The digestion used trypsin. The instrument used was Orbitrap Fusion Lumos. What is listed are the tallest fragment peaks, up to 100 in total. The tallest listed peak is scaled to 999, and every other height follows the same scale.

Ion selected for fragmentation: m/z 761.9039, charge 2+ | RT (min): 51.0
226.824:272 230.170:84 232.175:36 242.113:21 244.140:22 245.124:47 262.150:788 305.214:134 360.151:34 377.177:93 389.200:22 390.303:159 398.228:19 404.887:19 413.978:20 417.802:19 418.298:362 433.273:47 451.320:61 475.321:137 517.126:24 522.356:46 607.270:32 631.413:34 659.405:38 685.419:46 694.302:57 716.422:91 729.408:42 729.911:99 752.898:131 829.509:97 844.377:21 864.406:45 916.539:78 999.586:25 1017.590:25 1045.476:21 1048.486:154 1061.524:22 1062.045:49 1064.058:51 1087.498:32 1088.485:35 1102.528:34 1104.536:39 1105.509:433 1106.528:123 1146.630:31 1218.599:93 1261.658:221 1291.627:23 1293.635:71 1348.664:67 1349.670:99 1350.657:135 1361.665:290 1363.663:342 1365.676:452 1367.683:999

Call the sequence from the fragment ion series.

Neutral precursor mass: 1521.793 Da, from m/z 761.9039 at charge 2+.

y series, C-terminal residue first, counted from water plus a proton (19.018):
y2 262.150: +243.132 = maybe R + S; order not shown
y3 377.177: +115.027 = D
y5 607.270: +230.093 = maybe E + T, or M + V; order not shown
y6 694.302: +87.032 = S
y8 864.406: +170.104 = maybe A + V, or G + L/I; order not shown
y10 1048.486: +184.080 = maybe P + S; order not shown
y11 1105.509: +57.023 = G
The last y ion falls 417.29 short of MH+, which corresponds to L/I with the terminal +304.21

From the N-terminus, the b series, with one proton (1.007) as its origin:
b1 418.298: +417.291 = L/I with the terminal +304.21
b2 475.321: +57.023 = G
b4 659.405: +184.084 = maybe P + S; order not shown
b5 716.422: +57.017 = G
b6 829.509: +113.087 = L/I
b7 916.539: +87.030 = S
b8 1017.590: +101.051 = T
b9 1146.630: +129.040 = E
b10 1261.658: +115.028 = D
Subtract the last b ion from the whole peptide (MH+, less water): 243.13 = maybe R + S; order not shown

What the steps support is (+304.21)-LG<184.084>GLSTED<243.132>; they leave the rest open. L stands for leucine or isoleucine, which have the same mass.

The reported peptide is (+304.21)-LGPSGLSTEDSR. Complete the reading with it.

The gap of 184.084 is PS, calculated 184.085.
The gap of 243.132 is SR, calculated 243.133.
The whole peptide comes to 1521.796 Da, against 1521.793 measured.

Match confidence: 99%
Assignments: [(242.11, "int. GPS"), (244.14, "y2-H2O+"), (245.12, "y2-NH3+"), (262.15, "y2+"), (305.21, "cleaved tag"), (360.15, "y3-NH3+"), (377.18, "y3+"), (390.30, "a1+"), (418.30, "b1+"), (475.32, "b2+"), (607.27, "y5+"), (631.41, "a4+"), (659.41, "b4+"), (694.30, "y6+"), (716.42, "b5+"), (752.90, "precursor-H2O++"), (829.51, "b6+"), (864.41, "y8+"), (916.54, "b7+"), (999.59, "b8-H2O+"), (1017.59, "b8+"), (1048.49, "y10+"), (1087.50, "y11-H2O+"), (1088.49, "y11-NH3+"), (1105.51, "y11+"), (1146.63, "b9+"), (1261.66, "b10+")]